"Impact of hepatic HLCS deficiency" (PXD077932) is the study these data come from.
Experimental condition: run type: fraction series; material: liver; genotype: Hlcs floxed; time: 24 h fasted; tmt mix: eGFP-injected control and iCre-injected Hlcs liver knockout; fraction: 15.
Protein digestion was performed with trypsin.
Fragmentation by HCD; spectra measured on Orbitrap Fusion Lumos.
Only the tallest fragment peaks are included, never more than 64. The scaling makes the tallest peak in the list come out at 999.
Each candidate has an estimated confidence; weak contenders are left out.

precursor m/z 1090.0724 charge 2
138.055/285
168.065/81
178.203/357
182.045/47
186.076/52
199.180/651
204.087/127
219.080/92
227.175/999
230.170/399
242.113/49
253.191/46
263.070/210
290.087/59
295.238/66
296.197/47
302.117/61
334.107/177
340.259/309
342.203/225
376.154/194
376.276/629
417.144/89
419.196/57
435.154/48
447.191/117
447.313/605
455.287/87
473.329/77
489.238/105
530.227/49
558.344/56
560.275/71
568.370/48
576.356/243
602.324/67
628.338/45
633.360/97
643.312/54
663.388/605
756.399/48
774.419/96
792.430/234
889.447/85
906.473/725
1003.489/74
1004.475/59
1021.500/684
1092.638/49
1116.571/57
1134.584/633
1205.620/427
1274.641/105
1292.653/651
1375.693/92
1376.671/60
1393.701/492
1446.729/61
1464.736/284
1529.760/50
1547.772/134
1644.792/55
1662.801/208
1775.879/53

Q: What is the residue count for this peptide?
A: Its length is 18 residues.

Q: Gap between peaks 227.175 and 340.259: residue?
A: The step is 113.084; leucine or isoleucine (L/I) has residue mass 113.084 and matches it.

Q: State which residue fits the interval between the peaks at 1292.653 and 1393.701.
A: A gap of 101.048 fits threonine (T), residue mass 101.048.

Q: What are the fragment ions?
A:
376.276  y1+
447.313  y2+
576.356  y3+
663.388  y4+
792.430  y5+
906.473  y6+
1021.500  y7+
1134.584  y8+
1205.620  y9+
1292.653  y10+
1393.701  y11+
1464.736  y12+
227.175  b2+
340.259  b3+
568.370  b5+
558.344  y3-H2O+
774.419  y5-H2O+
889.447  y6-NH3+
1003.489  y7-H2O+
1004.475  y7-NH3+
1116.571  y8-H2O+
1274.641  y10-H2O+
1375.693  y11-H2O+
1376.671  y11-NH3+
1446.729  y12-H2O+
1547.772  y13-CH4SO+
1662.801  y14-CH4SO+
1775.879  y15-CH4SO+
199.180  a2+
219.080  int M(+15.99)A
263.070  int DM(+15.99)
334.107  int DM(+15.99)A
342.203  int LLD
376.154  int LDM(+15.99)
435.154  int DM(+15.99)AT
447.191  int LDM(+15.99)A
455.287  int LLLD
489.238  int LLDM(+15.99)
230.170  tag ion

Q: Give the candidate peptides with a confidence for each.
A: ILLLDM(+15.99)ATSALDNESEAK(+229.16) [99%]

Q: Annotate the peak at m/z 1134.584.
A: m/z 1134.584 = y8+; the last 8 residues (LDNESEAK), charge 1+.

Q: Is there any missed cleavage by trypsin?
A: No.

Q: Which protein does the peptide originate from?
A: Bile salt export pump (Abcb11, Q9QY30), residues 579 to 596.

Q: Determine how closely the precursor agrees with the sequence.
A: Error in ppm: +0.5 (calculated m/z 1090.0719).